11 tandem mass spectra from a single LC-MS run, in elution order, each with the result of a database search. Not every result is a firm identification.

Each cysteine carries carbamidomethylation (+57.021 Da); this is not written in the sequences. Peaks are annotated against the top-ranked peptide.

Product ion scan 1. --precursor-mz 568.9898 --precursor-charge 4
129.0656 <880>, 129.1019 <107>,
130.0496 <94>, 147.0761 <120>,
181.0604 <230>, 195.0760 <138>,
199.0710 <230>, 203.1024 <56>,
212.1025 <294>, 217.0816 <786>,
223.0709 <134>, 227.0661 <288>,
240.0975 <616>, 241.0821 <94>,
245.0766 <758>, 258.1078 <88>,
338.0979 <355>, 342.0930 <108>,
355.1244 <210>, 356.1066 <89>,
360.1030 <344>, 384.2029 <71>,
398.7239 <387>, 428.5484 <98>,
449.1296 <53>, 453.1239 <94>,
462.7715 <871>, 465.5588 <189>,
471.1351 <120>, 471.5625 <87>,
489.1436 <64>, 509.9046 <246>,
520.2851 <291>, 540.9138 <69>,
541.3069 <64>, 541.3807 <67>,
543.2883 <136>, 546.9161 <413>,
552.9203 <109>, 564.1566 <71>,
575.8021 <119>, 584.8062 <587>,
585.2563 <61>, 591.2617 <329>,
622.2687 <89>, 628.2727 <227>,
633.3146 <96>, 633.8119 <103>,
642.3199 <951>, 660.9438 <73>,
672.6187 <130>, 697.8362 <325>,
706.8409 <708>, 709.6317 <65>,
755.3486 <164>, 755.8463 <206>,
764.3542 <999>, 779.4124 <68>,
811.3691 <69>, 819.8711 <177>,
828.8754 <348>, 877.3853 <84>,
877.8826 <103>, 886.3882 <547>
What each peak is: 764.3542 is y13^2 | 642.3199 is y11^2 | 462.7715 is y8^2 | 217.0816 is int. DE-28 | 245.0766 is int. DE | 706.8409 is y12^2 | 240.0975 is b2-18 | 584.8062 is y10^2 | 886.3882 is y15^2 | 398.7239 is y7^2 | 828.8754 is y14^2 | 360.1030 is int. DED | 591.2617 is y15^3 | 697.8362 is y12-18^2 | 520.2851 is y9^2 | 227.0661 is int. DE-18 | 509.9046 is y13^3 | 355.1244 is b3-18 | 755.8463 is y13-17^2 | 819.8711 is y14-18^2 | 755.3486 is y13-18^2 | 543.2883 is y5 | 672.6187 is y17^3 | 575.8021 is y10-18^2 | 552.9203 is y14^3 | 342.0930 is int. DED-18 | 633.8119 is y11-17^2 | 877.8826 is y15-17^2 | 428.5484 is y11^3 | 633.3146 is y11-18^2 | 241.0821 is b2-17 | 356.1066 is b3-17 | 258.1078 is b2 | 471.5625 is y12^3 | 877.3853 is y15-18^2 | 779.4124 is y7-17 | 489.1436 is int. DEDE | 203.1024 is y2
Interpretation: EQDEDEDEDEDKPRPSRPS - secure, 99%
Bond coverage: 12 of 18

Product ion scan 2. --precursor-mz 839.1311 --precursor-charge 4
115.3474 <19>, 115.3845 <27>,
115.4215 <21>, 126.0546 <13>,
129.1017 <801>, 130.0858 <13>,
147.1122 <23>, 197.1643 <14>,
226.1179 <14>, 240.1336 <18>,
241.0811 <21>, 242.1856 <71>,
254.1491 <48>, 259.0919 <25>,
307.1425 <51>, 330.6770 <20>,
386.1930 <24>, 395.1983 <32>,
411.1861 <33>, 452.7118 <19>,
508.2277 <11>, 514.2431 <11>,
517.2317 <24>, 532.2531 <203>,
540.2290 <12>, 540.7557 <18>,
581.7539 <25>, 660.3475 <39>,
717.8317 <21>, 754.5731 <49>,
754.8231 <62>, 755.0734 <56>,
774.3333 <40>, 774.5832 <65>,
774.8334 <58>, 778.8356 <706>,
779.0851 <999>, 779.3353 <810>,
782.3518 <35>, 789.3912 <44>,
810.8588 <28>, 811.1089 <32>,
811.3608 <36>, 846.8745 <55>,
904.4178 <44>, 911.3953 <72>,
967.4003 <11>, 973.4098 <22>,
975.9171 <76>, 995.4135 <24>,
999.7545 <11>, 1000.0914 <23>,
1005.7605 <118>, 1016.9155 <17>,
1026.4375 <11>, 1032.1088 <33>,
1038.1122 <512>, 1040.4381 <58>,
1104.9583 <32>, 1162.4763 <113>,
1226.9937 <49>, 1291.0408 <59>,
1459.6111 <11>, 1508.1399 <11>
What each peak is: 779.0851 is y25^4 13C | 779.3353 is y25^4 13C2 | 129.1017 is y1-18 | 778.8356 is y25^4 | 1038.1122 is y25^3 | 532.2531 is y4 | 1005.7605 is y24^3 | 242.1856 is b2 | 754.8231 is y24^4 13C | 755.0734 is y24^4 13C2 | 307.1425 is y2 | 754.5731 is y24^4 | 904.4178 is y7 | 789.3912 is y6 | 660.3475 is y5 | 811.3608 is y26^4 13C2 | 411.1861 is int. PPTD | 395.1983 is y6^2 | 811.1089 is y26^4 13C | 810.8588 is y26^4 | 581.7539 is y9^2 | 386.1930 is y6-18^2 | 517.2317 is y8^2 | 147.1122 is y1 | 973.4098 is y23^3 | 330.6770 is y5^2 | 452.7118 is y7^2 | 1016.9155 is y16^2 | 130.0858 is y1-17 | 540.2290 is int. PPTDE | 1459.6111 is y23^2 | 508.2277 is y8-18^2 | 514.2431 is y4-18 | 1508.1399 is y24^2
Interpretation: IKPPTDEQQQRPQEEEEEEEDEKPQCK - probable, 90%
Bond coverage: 13 of 26

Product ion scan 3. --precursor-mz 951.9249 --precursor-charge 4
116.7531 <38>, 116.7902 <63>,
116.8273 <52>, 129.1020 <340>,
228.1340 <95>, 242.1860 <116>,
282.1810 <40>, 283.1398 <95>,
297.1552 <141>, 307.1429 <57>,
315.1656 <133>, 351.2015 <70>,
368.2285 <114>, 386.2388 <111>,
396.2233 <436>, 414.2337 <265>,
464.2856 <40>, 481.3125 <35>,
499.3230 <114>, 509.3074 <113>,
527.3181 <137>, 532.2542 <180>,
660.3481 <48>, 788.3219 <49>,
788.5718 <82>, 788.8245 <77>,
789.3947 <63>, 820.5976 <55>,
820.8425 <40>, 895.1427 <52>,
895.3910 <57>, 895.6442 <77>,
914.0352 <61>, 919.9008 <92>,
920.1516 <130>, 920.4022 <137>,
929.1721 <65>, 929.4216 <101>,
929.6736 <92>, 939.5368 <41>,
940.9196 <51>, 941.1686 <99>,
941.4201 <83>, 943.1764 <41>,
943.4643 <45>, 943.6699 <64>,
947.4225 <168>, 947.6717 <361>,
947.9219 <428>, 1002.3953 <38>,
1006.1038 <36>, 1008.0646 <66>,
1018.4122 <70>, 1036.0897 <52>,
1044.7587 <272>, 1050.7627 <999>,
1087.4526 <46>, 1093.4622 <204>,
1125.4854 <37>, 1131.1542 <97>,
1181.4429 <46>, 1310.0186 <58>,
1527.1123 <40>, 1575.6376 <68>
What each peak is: 1050.7627 is y25^3 | 396.2233 is b5-18 | 947.9219 is precursor-17^4 13C | 947.6717 is precursor-17^4 | 129.1020 is y1-18 | 414.2337 is b5 | 1093.4622 is y26^3 | 532.2542 is y4 | 947.4225 is precursor-18^4 | 297.1552 is b4-18 | 527.3181 is b6 | 315.1656 is b4 | 242.1860 is int. IK | 499.3230 is a6 | 509.3074 is b6-18 | 386.2388 is a5 | 1131.1542 is y27^3 | 228.1340 is b3 | 895.6442 is y29^4 13C2 | 1018.4122 is y24^3 | 1575.6376 is y25^2 | 789.3947 is y6 | 914.0352 is y21^3 | 895.3910 is y29^4 13C | 307.1429 is y2 | 895.1427 is y29^4 | 660.3481 is y5 | 1527.1123 is y24^2 | 1006.1038 is b26^3
Interpretation: GGLSVIKPPTDEQQQRPQEEEEEEEDEKPQCK + a calcium ion in place of two protons (+37.947 Da) (site open) - uncertain, 40%

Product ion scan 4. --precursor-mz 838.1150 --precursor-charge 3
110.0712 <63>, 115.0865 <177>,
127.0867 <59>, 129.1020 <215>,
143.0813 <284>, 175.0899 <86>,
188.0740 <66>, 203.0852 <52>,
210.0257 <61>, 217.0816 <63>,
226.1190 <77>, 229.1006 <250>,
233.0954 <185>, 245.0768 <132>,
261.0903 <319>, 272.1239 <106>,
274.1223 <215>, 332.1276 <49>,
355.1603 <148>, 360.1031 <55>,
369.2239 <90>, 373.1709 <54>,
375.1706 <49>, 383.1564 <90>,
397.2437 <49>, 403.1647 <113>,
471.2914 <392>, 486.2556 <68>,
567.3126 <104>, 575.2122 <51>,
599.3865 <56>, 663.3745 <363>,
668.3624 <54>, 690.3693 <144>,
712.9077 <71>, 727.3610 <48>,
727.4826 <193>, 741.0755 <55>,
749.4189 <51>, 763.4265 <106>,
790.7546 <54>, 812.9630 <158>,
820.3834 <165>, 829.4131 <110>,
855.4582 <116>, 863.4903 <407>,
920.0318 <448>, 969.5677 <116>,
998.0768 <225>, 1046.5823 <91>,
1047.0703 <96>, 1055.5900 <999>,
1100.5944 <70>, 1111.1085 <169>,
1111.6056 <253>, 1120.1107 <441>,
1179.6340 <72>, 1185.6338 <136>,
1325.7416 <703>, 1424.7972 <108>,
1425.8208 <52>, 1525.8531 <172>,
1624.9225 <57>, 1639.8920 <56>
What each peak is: 1055.5900 is y19^2 | 1325.7416 is y11 | 920.0318 is y16^2 | 1120.1107 is y20^2 | 863.4903 is y15^2 | 471.2914 is y4 | 663.3745 is y11^2 | 261.0903 is int. ME | 143.0813 is b2 | 1111.6056 is y20-17^2 | 998.0768 is y18^2 | 274.1223 is b3 | 129.1020 is y1-18 | 727.4826 is y6 | 233.0954 is int. ME-28 | 115.0865 is a2 | 1525.8531 is y13 | 1111.1085 is y20-18^2 | 812.9630 is y14^2 | 355.1603 is int. EDK-18 | 1185.6338 is y21^2 | 245.0768 is int. EN(+0.98) | 969.5677 is y17^2 | 403.1647 is b4 | 1424.7972 is y12 | 763.4265 is y13^2 | 272.1239 is int. N(+0.98)GV | 1047.0703 is y19-17^2 | 1046.5823 is y19-18^2 | 175.0899 is int. AM-28 | 226.1190 is int. PQ | 712.9077 is y12^2 | 1100.5944 is y9 | 217.0816 is int. EN(+0.98)-28 | 1624.9225 is y14 | 599.3865 is y5 | 790.7546 is y21^3 | 373.1709 is int. EDK | 203.0852 is int. AM | 575.2122 is b6 | 397.2437 is int. VTVP | 375.1706 is a4 | 332.1276 is int. AME | 727.3610 is int. PKEEDK
Interpretation: AAMEN(+0.98)GVLTVTVPKEEDKKPQVK - secure, 99%
Bond coverage: 15 of 22

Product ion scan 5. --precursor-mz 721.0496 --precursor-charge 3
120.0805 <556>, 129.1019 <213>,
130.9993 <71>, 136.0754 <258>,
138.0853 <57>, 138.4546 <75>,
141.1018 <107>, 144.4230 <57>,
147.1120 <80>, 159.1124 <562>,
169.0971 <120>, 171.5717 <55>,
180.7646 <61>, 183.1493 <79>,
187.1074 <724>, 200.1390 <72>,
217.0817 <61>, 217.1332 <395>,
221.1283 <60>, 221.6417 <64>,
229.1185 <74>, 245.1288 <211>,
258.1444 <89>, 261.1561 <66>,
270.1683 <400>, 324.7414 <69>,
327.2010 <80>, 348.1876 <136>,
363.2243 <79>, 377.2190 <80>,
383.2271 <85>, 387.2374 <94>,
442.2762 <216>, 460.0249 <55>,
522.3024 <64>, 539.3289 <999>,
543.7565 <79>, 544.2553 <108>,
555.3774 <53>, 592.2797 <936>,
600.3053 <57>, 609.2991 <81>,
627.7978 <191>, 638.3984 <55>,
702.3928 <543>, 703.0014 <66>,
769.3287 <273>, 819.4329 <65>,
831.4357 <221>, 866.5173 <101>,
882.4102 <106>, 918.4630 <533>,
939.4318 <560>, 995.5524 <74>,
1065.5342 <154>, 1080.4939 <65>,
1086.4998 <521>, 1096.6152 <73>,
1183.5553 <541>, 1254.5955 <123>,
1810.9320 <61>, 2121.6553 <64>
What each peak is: 539.3289 is y5 | 120.0805 is imm(F) | 702.3928 is y6 | 918.4630 is y8 | 270.1683 is y5^2 | 136.0754 is imm(Y) | 831.4357 is y7 | 442.2762 is y4 | 1065.5342 is y9 | 866.5173 is b8 | 327.2010 is int. PTK | 183.1493 is a2 | 995.5524 is b9 | 522.3024 is y5-17 | 221.6417 is y4^2
Interpretation: IPTKPMVVETFSEYPPLGR - probable, 90%
Bond coverage: 8 of 18

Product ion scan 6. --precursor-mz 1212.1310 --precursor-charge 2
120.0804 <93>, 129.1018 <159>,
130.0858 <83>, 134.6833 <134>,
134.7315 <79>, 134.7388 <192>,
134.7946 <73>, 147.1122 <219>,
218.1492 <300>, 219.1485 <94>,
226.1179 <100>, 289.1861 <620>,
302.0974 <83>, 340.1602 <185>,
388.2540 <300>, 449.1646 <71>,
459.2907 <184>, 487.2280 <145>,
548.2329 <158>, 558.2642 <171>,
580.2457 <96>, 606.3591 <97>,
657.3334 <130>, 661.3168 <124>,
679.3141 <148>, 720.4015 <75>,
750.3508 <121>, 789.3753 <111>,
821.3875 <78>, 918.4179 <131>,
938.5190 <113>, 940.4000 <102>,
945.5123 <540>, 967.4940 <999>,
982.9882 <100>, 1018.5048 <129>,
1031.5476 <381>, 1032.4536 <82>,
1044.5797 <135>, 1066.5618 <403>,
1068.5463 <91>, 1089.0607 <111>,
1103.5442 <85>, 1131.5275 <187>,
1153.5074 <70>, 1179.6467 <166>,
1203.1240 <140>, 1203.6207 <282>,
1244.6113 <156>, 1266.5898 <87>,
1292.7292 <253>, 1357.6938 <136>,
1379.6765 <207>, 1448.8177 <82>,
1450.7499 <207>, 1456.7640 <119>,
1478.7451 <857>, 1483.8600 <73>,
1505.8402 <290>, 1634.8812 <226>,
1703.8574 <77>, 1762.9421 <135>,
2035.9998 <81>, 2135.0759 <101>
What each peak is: no assignments
Interpretation: no peptide assigned

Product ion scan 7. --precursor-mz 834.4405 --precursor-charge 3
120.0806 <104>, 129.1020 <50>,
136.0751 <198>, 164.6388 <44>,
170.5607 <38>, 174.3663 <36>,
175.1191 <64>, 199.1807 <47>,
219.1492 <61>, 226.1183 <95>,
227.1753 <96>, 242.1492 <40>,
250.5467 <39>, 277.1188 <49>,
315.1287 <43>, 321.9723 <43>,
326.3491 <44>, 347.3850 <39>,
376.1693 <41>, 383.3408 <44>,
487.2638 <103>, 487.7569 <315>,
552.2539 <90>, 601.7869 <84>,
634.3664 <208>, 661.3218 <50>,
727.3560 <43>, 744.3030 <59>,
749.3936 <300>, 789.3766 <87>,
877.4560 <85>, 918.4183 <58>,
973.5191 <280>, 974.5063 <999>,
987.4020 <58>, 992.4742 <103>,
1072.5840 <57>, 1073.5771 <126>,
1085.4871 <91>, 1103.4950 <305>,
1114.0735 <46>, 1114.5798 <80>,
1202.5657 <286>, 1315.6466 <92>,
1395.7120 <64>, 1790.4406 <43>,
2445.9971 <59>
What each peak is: 974.5063 is y9 | 487.7569 is y9^2 | 1103.4950 is b10 | 749.3936 is y7 | 1202.5657 is b11 | 634.3664 is y6 | 1073.5771 is y10 | 120.0806 is imm(F) | 227.1753 is int. LI | 226.1183 is int. PQ | 1315.6466 is b12 | 1085.4871 is b10-18 | 789.3766 is b7 | 877.4560 is y8 | 175.1191 is y1 | 219.1492 is a2 | 918.4183 is b8 | 661.3218 is b6 | 199.1807 is int. LI-28 | 315.1287 is int. QEG | 242.1492 is int. LQ
Interpretation: VFDGELQEGQVLIVPQN(+0.98)FAVAAR - secure, 99%
Bond coverage: 12 of 22

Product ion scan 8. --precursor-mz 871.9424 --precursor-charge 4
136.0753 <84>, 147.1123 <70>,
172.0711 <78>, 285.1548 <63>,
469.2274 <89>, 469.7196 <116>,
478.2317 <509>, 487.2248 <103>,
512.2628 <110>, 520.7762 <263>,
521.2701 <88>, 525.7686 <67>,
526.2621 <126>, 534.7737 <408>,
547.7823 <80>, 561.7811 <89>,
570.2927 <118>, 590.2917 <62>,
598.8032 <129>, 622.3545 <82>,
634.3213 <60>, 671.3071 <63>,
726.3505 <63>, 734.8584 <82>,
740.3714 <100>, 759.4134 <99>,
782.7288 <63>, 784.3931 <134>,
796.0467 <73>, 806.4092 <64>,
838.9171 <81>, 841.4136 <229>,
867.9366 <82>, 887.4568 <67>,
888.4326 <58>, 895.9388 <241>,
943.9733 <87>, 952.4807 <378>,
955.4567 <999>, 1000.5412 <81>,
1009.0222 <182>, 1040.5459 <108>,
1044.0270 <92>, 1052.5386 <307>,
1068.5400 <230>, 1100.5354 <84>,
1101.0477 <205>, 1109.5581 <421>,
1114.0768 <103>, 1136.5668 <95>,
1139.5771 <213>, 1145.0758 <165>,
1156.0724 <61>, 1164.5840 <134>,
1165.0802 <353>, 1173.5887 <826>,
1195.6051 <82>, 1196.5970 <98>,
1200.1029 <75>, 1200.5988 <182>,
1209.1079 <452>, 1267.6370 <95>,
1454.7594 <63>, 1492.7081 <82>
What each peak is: 955.4567 is b9 | 1173.5887 is y21^2 | 478.2317 is b9^2 | 1209.1079 is y22^2 | 1109.5581 is y19^2 | 534.7737 is b10^2 | 952.4807 is y16^2 | 1165.0802 is y21-17^2 | 1052.5386 is y18^2 | 895.9388 is y15^2 | 1068.5400 is b10 | 841.4136 is b8 | 1139.5771 is b11 | 1101.0477 is y19-17^2 | 1009.0222 is y17^2 | 1200.5988 is y22-17^2 | 1145.0758 is y20^2 | 784.3931 is b7 | 1164.5840 is y21-18^2 | 598.8032 is b12^2 | 526.2621 is b10-17^2 | 570.2927 is b11^2 | 469.7196 is b9-17^2 | 1040.5459 is a10 | 487.2248 is b4 | 759.4134 is y6 | 1196.5970 is b12 | 1267.6370 is b13 | 1136.5668 is y20-17^2 | 1044.0270 is y18-17^2 | 561.7811 is b11-17^2 | 469.2274 is b9-18^2 | 943.9733 is y16-17^2 | 734.8584 is b15^2 | 1492.7081 is y12 | 622.3545 is y5 | 838.9171 is y14^2 | 172.0711 is int. GN | 1200.1029 is y22-18^2 | 147.1123 is y1 | 525.7686 is b10-18^2 | 806.4092 is y22^3 | 285.1548 is int. IGN | 782.7288 is y21^3 | 671.3071 is b6 | 726.3505 is b15-17^2 | 590.2917 is b12-17^2 | 634.3213 is b13^2
Interpretation: TNDRPSIGNLAGANSLLNALPEEVIQHTFNLK and a calcium ion in place of two protons (+37.947 Da), position not fixed by the fragments - probable, 90%

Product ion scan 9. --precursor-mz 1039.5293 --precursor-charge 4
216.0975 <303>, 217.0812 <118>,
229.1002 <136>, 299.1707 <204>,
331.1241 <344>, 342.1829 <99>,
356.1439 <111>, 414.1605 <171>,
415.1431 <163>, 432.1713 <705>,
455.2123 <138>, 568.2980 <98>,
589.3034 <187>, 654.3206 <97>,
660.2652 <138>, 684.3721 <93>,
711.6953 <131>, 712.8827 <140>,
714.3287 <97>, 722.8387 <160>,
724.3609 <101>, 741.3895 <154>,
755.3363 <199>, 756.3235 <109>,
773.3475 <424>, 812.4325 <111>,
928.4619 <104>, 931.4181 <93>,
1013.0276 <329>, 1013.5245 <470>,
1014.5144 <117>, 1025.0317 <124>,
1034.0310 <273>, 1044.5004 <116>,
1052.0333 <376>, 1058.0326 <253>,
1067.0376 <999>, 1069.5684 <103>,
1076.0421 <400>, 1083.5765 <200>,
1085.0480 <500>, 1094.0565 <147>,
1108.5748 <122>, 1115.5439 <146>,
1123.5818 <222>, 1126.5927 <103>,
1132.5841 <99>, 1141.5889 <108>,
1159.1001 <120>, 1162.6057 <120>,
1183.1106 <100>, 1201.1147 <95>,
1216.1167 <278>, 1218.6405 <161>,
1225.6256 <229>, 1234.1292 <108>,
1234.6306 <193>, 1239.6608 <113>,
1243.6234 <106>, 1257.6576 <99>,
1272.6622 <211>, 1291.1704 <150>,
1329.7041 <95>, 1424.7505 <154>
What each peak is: no assignments
Interpretation: none found

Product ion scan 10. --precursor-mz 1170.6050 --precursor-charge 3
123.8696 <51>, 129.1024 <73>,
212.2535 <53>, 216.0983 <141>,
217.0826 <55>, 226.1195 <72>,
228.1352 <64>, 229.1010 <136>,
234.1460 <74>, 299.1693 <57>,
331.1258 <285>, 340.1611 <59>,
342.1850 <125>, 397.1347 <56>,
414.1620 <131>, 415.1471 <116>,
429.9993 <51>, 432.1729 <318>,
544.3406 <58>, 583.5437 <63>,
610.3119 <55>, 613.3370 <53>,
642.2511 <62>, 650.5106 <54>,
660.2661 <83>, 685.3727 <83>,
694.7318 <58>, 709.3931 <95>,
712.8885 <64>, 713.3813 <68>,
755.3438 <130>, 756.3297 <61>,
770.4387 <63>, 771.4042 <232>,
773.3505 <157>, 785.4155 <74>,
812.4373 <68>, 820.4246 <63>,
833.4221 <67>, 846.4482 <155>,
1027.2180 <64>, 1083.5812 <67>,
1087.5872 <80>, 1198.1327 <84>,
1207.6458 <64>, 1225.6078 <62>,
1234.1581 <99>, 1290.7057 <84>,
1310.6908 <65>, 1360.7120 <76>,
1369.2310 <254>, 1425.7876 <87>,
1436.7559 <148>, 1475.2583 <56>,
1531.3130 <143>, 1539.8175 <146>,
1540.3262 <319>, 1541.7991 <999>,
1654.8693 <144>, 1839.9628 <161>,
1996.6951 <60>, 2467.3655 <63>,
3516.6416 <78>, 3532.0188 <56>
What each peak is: 1541.7991 is y13 | 1540.3262 is y29^2 13C | 432.1729 is b4 | 331.1258 is b3 | 1369.2310 is y26^2 | 771.4042 is y13^2 | 1839.9628 is y16 | 773.3505 is b7 | 846.4482 is y7 | 1539.8175 is y29^2 | 1654.8693 is y14 | 1531.3130 is y29-17^2 | 216.0983 is b2 | 229.1010 is int. PM | 414.1620 is b4-18 | 755.3438 is b7-18 | 342.1850 is int. PMI | 415.1471 is b4-17 | 709.3931 is y6 | 1198.1327 is y22^2 | 660.2661 is b6 | 1087.5872 is y9 | 1360.7120 is y26-17^2 | 234.1460 is y2 | 228.1352 is int. LN | 642.2511 is b6-18 | 756.3297 is b7-17 | 299.1693 is int. LNA | 217.0826 is int. DT | 613.3370 is int. PMIGTL
Interpretation: TNDTPMIGTLAGANSLLNALPEEVIQHTFNLKS - probable, 90%
Bond coverage: 13 of 32

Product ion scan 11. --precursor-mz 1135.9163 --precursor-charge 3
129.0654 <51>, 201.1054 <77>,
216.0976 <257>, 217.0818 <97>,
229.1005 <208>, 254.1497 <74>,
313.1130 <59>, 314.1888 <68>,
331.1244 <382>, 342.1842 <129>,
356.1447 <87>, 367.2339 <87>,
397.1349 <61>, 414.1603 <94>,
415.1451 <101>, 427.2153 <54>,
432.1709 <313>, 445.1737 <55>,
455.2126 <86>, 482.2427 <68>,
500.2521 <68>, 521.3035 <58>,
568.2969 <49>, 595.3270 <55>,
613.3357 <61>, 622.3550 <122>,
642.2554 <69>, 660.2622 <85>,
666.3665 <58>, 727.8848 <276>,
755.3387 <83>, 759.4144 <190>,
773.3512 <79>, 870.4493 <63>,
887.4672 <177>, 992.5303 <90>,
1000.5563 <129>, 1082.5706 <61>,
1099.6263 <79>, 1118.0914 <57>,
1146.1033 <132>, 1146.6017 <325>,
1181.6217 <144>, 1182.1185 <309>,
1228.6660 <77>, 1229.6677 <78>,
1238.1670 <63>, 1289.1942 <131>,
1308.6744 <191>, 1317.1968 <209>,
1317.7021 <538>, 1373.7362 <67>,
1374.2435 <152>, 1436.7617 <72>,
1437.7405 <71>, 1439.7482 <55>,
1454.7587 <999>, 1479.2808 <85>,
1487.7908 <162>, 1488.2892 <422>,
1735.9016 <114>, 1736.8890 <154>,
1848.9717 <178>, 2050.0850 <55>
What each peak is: 1454.7587 is y12 | 1317.7021 is y25^2 13C | 1488.2892 is y28^2 13C | 331.1244 is b3 | 1146.6017 is y21^2 13C | 432.1709 is b4 | 1182.1185 is y22^2 13C | 727.8848 is y12^2 | 216.0976 is b2 | 1317.1968 is y25^2 | 229.1005 is int. PM | 1308.6744 is y25-17^2 | 759.4144 is y6 | 1848.9717 is y16 | 887.4672 is y7 | 1487.7908 is y28^2 | 1374.2435 is y26^2 13C | 1181.6217 is y22^2 | 1146.1033 is y21^2 | 1000.5563 is y8 | 342.1842 is int. PMI | 622.3550 is y5 | 1735.9016 is y15 | 415.1451 is b4-17 | 217.0818 is int. DT | 414.1603 is b4-18 | 356.1447 is int. PEE | 455.2126 is int. PEEV | 1479.2808 is y28-17^2 | 660.2622 is b6 | 755.3387 is b7-18 | 773.3512 is b7 | 1099.6263 is y9 | 1229.6677 is y10 13C | 1228.6660 is y10 | 201.1054 is int. PM-28 | 1436.7617 is y12-18 | 1437.7405 is y12-17 | 642.2554 is b6-18 | 500.2521 is int. PMIGT | 1373.7362 is y26^2 | 870.4493 is y7-17 | 1238.1670 is y23^2 | 613.3357 is int. PMIGTL | 313.1130 is b3-18 | 521.3035 is y4 | 445.1737 is int. DTPM | 129.0654 is int. AG | 568.2969 is int. PEEVI
Interpretation: TNDTPMIGTLAGANSLLN(-17.03)ALPEEVIQHTFNLK - favoured, 65% or TNDTPMIGTLAGAN(-17.03)SLLNALPEEVIQHTFNLK - outside chance, 5%

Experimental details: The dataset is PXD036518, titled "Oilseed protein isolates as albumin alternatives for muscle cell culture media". Recorded for this sample: organism: Glycine max; material: soybean protein isolate; extract: alkaline extraction, acid precipitation, soluble at pH 7.2, ultrafiltration 3 kDa. Peptides were produced with trypsin as the protease. Note that the data were acquired on Orbitrap Exploris 480 with HCD fragmentation.